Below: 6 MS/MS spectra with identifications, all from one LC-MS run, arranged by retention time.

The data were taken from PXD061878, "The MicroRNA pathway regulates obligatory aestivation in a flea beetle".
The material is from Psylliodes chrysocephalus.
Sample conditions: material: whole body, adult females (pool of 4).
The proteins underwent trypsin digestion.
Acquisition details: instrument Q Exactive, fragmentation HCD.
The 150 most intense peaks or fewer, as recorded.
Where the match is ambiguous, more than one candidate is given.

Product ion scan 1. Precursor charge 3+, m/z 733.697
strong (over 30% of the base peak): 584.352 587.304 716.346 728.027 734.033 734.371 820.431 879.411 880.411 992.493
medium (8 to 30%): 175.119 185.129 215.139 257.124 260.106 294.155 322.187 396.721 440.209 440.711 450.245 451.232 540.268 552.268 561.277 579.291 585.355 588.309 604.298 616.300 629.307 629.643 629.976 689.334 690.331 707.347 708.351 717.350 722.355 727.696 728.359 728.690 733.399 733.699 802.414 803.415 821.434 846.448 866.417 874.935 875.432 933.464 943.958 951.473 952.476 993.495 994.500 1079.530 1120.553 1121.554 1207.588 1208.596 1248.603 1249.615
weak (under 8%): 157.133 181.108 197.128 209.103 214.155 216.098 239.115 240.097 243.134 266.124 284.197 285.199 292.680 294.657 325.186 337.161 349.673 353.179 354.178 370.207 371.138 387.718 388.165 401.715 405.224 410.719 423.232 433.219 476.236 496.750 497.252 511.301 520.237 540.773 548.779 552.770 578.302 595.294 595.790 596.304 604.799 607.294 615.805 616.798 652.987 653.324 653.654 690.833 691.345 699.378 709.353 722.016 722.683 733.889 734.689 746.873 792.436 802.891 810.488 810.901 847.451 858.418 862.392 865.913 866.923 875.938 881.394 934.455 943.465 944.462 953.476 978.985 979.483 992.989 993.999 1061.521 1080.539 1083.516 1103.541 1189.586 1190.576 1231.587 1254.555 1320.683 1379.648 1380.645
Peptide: ELAHQQIMQQIYEHQFR
Confidence: 0.99
Other contenders: none close
Monoisotopic mass: 2198.0691 Da; Residues the ladder does not order: E1-L2
Fragment annotation:
879.41: y6
880.41: y6 M+1
992.49: y7
587.30: y4
820.43: b7
716.35: y5
734.03: p+++ M+1
734.37: p+++ M+2
728.03: p-NH3+++
733.70: p+++
707.35: b6
728.36: p-NH3+++ M+1
951.47: b8
1120.55: y8
802.41: b7-H2O
993.50: y7 M+1
727.70: p-H2O+++
440.21: y6++
215.14: a2
450.25: y3
821.43: b7 M+1
629.64: y14+++ M+1
1079.53: b9
294.16: y4++
629.31: y14+++
717.35: y5 M+1
1121.55: y8 M+1
260.11: int MQ
257.12: int QQ
866.42: b14-H2O++
690.33: y10++
604.30: b10++
1207.59: b10
689.33: b6-H2O
540.27: b9++
322.19: y2
451.23: b4
952.48: b8 M+1
175.12: y1
1248.60: y9
579.29: b5
803.42: b7-H2O M+1
616.30: y9-NH3++
588.31: y4 M+1
185.13: int LA
440.71: y6++ M+1
994.50: y7 M+2
933.46: b8-H2O
728.69: p-NH3+++ M+2
874.94: y13++
875.43: y13++ M+1
629.98: y14+++ M+2
561.28: b5-H2O
552.27: y8-NH3++
708.35: b6 M+1
943.96: y14++ M+1
1208.60: b10 M+1
1249.62: y9 M+1
496.75: y7++
653.32: y15+++ M+1
604.80: b10++ M+1
1379.65: y10
433.22: b4-H2O
866.92: b14-H2O++ M+1
1080.54: b9 M+1
410.72: b7++
652.99: y15+++
944.46: y14++ M+2
209.10: int AH
243.13: b2
388.17: int MQQ
978.99: y15++
1189.59: b10-H2O
943.47: y14++
979.48: y15++ M+1
266.12: int HQ
1380.65: y10 M+1
423.23: a4
595.79: b10-NH3++
476.24: b8++
349.67: y5-H2O++
354.18: b6++
875.94: y13++ M+2
690.83: y10++ M+1
401.72: b7-H2O++
1231.59: y9-NH3
615.81: y9-H2O++
616.80: y9-NH3++ M+1
862.39: y6-NH3
746.87: y11++
810.90: y12++
294.66: y4++ M+1
157.13: int LA-CO
540.77: b9++ M+1
497.25: y7++ M+1
653.65: y15+++ M+2
595.29: b10-H2O++
1320.68: b11
1061.52: b9-H2O
337.16: int AHQ
181.11: int AH-CO
792.44: a7
370.21: int QQI
953.48: b8 M+2
552.77: y8-NH3++ M+1
709.35: b6 M+2

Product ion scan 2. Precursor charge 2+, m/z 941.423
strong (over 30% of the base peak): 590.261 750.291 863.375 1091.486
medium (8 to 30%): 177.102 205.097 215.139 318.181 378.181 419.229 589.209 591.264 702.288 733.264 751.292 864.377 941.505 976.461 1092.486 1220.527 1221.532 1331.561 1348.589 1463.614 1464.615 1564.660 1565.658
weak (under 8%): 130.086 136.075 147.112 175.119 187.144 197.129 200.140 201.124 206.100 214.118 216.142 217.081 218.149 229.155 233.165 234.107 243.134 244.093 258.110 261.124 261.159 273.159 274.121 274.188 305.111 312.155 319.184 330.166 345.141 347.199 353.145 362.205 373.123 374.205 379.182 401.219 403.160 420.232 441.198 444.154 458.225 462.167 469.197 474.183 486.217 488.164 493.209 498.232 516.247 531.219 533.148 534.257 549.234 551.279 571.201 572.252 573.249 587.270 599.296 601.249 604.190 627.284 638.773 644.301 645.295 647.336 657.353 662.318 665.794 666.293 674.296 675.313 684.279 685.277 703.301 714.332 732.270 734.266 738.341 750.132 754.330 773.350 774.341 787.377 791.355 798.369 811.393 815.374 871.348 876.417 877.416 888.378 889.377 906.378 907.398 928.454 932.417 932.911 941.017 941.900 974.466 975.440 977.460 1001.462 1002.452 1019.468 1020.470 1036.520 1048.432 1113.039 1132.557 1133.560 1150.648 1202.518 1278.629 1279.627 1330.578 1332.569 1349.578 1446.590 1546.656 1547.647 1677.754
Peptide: GFITDQEDIIC[Carbamidomethyl]PDC[Carbamidomethyl]AK
Confidence: 0.99
Other contenders: none close
Monoisotopic mass: 1880.8285 Da; Residues the ladder does not order: G1-F2
Fragment annotation:
590.26: y5
750.29: y6
863.38: y7
1091.49: y9
1564.66: y13
205.10: b2
1220.53: y10
1463.61: y12
318.18: b3
591.26: y5 M+1
378.18: y3
751.29: y6 M+1
976.46: y8
177.10: a2
1565.66: y13 M+1
419.23: b4
215.14: int IT
864.38: y7 M+1
1348.59: y11
1092.49: y9 M+1
1464.62: y12 M+1
1221.53: y10 M+1
1331.56: y11-NH3
733.26: y6-NH3
401.22: b4-H2O
493.21: y4
345.14: int TDQ
1019.47: b9
906.38: b8
977.46: y8 M+1
147.11: y1
474.18: int TDQE
1332.57: y11-NH3 M+1
330.17: int ITD
644.30: b6-H2O
516.25: b5-H2O
444.15: int PDC[Carbamidomethyl]A
312.16: int ITD-H2O
244.09: int DQ
791.36: b7
662.32: b6
218.15: y2
197.13: int IT-H2O
1001.46: b9-H2O
534.26: b5
488.16: int DQED
258.11: int QE
187.14: int IT-CO
1202.52: y10-H2O
1132.56: b10
665.79: y11-H2O++
888.38: b8-H2O
1020.47: b9 M+1
572.25: y5-H2O
773.35: b7-H2O
458.23: int ITDQ
486.22: int QEDI
130.09: y1-NH3
932.42: p-H2O++
319.18: b3 M+1
1330.58: y11-H2O
1547.65: y13-NH3
666.29: y11-H2O++ M+1
420.23: b4 M+1
1446.59: y12-NH3
362.21: int FIT
206.10: b2 M+1
217.08: int TD
932.91: p-H2O++ M+1
1133.56: b10 M+1
233.17: int FI-CO
889.38: b8-H2O M+1
533.15: int C[Carbamidomethyl]PDC[Carbamidomethyl]
216.14: int IT M+1
379.18: y3 M+1
201.12: y2-NH3
261.16: int FI
1546.66: y13-H2O
734.27: y6-NH3 M+1
200.14: y2-H2O
274.12: int IC[Carbamidomethyl]
1677.75: y14

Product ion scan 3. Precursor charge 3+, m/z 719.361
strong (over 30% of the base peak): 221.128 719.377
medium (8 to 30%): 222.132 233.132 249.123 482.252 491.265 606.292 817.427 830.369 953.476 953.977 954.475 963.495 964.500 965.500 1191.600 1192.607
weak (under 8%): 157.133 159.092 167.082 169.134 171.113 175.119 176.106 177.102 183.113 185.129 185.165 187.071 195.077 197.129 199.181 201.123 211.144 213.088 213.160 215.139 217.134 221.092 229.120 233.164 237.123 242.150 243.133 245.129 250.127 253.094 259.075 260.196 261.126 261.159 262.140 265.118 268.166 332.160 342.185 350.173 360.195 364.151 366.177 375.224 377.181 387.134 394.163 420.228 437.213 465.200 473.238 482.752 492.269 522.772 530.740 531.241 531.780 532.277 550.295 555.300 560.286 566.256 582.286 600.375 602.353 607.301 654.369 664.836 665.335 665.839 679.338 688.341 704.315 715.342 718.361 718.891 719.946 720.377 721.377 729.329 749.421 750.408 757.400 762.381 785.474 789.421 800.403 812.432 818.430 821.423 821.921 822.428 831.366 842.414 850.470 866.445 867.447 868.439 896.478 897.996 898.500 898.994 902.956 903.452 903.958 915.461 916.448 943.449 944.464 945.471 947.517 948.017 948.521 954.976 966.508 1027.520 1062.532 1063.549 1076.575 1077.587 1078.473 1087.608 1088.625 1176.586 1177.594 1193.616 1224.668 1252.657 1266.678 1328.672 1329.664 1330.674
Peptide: YPMLVNVYGGPDTFQVIDK
Confidence: 0.90
Other contenders: none close
Monoisotopic mass: 2155.0660 Da; Residues the ladder does not order: Y1-P2, M3-V7, Q15-V16, D18-K19
Fragment annotation:
233.13: a2
1191.60: b11
817.43: b7
1192.61: b11 M+1
261.13: b2
531.78: y9++
850.47: y7
1176.59: y11
262.14: y2
1062.53: y9
522.77: y9-H2O++
749.42: y6
375.22: y3
560.29: y10++
1177.59: y11 M+1
818.43: b7 M+1
1193.62: b11 M+2
532.28: y9++ M+1
602.35: y5
800.40: b7-NH3

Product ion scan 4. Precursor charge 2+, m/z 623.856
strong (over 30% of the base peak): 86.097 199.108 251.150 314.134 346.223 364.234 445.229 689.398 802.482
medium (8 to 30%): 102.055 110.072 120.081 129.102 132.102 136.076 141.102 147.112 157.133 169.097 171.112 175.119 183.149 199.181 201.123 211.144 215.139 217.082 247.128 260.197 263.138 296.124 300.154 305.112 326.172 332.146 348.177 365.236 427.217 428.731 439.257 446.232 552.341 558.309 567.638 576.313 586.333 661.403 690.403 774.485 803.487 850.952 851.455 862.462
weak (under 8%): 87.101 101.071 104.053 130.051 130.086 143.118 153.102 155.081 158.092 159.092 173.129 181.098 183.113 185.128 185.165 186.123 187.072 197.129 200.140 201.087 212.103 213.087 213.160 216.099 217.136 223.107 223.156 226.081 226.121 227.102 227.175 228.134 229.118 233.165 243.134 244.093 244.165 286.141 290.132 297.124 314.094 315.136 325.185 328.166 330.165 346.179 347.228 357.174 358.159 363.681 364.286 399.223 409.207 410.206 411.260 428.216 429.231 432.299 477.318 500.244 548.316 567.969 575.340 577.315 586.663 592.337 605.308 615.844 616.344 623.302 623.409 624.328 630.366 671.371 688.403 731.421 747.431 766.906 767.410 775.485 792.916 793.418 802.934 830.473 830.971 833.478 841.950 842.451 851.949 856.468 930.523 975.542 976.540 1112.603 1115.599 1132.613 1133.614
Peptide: HLIPDILPTDI
Confidence: 0.99
Other contenders: none close
Monoisotopic mass: 1245.6969 Da; Residues the ladder does not order: H1-L2, P4-D5
Fragment annotation:
445.23: y4
86.10: imm(L/I)
364.23: b3
689.40: b6
802.48: b7
314.13: int PTD
199.11: int PT
251.15: b2
346.22: b3-H2O
171.11: int PT-CO
296.12: int PTD-H2O
576.31: b5
110.07: imm(H)
247.13: y2
690.40: b6 M+1
446.23: y4 M+1
803.49: b7 M+1
183.15: int IP-CO
427.22: y4-H2O
348.18: y3
439.26: int LIPD
326.17: int IPD
774.49: a7
661.40: a6
217.08: int TD
199.18: int LI-CO
558.31: y5
132.10: y1
211.14: int IP
365.24: b3 M+1
227.18: int LI
223.16: a2
181.10: int PT-H2O
347.23: b3-H2O M+1
229.12: y2-H2O
577.32: b5 M+1
775.49: a7 M+1
1115.60: b10
213.09: int PD
87.10: imm(L/I) M+1
315.14: int PTD M+1
428.22: y4-H2O M+1
330.17: y3-H2O
548.32: a5

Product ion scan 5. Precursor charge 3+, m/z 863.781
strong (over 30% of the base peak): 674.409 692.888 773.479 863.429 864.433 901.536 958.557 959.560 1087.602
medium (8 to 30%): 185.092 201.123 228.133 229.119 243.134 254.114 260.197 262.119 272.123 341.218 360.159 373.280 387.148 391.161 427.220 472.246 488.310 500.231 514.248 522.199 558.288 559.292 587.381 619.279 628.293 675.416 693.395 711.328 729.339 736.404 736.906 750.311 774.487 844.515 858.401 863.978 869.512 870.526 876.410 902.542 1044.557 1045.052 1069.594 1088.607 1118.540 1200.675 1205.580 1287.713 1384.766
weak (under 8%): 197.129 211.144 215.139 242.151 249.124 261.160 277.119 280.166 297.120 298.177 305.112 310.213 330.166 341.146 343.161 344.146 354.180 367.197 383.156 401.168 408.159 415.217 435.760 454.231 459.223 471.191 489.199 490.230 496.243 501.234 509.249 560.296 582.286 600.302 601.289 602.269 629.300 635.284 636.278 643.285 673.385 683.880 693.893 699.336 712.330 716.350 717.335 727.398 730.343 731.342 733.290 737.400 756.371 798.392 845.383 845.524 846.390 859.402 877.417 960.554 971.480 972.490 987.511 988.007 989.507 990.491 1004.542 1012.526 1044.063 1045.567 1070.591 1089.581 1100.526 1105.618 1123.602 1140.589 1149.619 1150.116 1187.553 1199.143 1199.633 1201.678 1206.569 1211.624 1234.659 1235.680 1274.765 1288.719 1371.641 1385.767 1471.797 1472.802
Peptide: GVDDLQTFLESPSLEGGAVSVDLLK
Confidence: 0.99
Other contenders: none close
Monoisotopic mass: 2588.3221 Da; Residues the ladder does not order: G1-D3, L24-K25
Fragment annotation:
958.56: y10
1087.60: y11
674.41: y6
959.56: y10 M+1
773.48: y7
692.89: y14++
901.54: y9
1088.61: y11 M+1
427.22: int LESP
693.40: y14++ M+1
736.40: y15++
1384.77: y14
488.31: y4
628.29: b6
844.52: y8
500.23: b5
1200.68: y12
201.12: int SL
675.42: y6 M+1
858.40: b8-H2O
373.28: y3
260.20: y2
387.15: b4
902.54: y9 M+1
243.13: int LE
774.49: y7 M+1
876.41: b8
1205.58: b11
736.91: y15++ M+1
729.34: b7
587.38: y5
1118.54: b10
1069.59: y11-H2O
1287.71: y13
272.12: b3
185.09: int SP
711.33: b7-H2O
229.12: int DL
254.11: b3-H2O
228.13: int GAV
330.17: int LES
989.51: b9
859.40: b8-H2O M+1
1385.77: y14 M+1
280.17: int PSL-H2O
1201.68: y12 M+1
1471.80: y15
1187.55: b11-H2O
215.14: int LE-CO
730.34: b7 M+1
1100.53: b10-H2O
629.30: b6 M+1
712.33: b7-H2O M+1
249.12: int TF
415.22: int SVDL
1371.64: b13-H2O
401.17: int ESPS
971.48: b9-H2O
845.52: y8 M+1
1070.59: y11-H2O M+1
600.30: a6
693.89: y14++ M+2
261.16: int FL
727.40: y15-H2O++
242.15: int LQ
877.42: b8 M+1
972.49: b9-H2O M+1
501.23: b5 M+1
344.15: int DDL
1472.80: y15 M+1
683.88: y14-H2O++
1288.72: y13 M+1
298.18: int PSL
731.34: b7 M+2

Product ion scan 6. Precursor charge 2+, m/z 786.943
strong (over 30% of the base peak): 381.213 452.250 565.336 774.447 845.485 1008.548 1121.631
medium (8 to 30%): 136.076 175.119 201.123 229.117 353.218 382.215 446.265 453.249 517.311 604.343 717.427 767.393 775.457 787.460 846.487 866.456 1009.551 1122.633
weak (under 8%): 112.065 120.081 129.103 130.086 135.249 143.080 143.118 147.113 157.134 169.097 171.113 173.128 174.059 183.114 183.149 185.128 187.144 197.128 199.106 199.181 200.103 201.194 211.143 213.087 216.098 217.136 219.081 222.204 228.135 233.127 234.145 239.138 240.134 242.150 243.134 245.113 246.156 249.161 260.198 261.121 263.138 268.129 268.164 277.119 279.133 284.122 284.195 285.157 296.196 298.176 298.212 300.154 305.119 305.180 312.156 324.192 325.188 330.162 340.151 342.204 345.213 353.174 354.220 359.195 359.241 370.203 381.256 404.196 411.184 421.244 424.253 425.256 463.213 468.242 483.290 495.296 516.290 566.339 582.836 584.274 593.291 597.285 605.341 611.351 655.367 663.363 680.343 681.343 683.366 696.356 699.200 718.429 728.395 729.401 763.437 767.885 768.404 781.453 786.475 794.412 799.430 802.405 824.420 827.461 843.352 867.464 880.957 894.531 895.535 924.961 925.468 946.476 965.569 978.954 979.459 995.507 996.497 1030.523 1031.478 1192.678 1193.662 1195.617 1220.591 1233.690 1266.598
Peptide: [Gln->pyro-Glu]-QGVLALYAGLSASLAR
Confidence: 0.99
Other contenders: none close
Monoisotopic mass: 1571.8671 Da; Residues the ladder does not order: Q1-V3, A12-S13
Fragment annotation:
452.25: b5
381.21: b4
1008.55: y10
845.49: y9
774.45: y8
565.34: b6
1121.63: y11
353.22: a4
1009.55: y10 M+1
604.34: y6
453.25: b5 M+1
846.49: y9 M+1
1122.63: y11 M+1
136.08: imm(Y)
775.46: y8 M+1
175.12: y1
201.12: int LS
517.31: y5
382.22: b4 M+1
717.43: y7
185.13: int LA
1192.68: y12
157.13: int LA-CO
566.34: b6 M+1
728.40: b7
424.25: a5
359.24: y3
173.13: int LS-CO
246.16: y2
605.34: y6 M+1
171.11: int GL
268.13: b3
359.20: int LSAS
354.22: a4 M+1
799.43: b8
729.40: b7 M+1
284.20: int VLA
242.15: int AGL
240.13: a3
425.26: a5 M+1
143.12: int GL-CO
718.43: y7 M+1
183.11: int LS-H2O
298.21: int LAL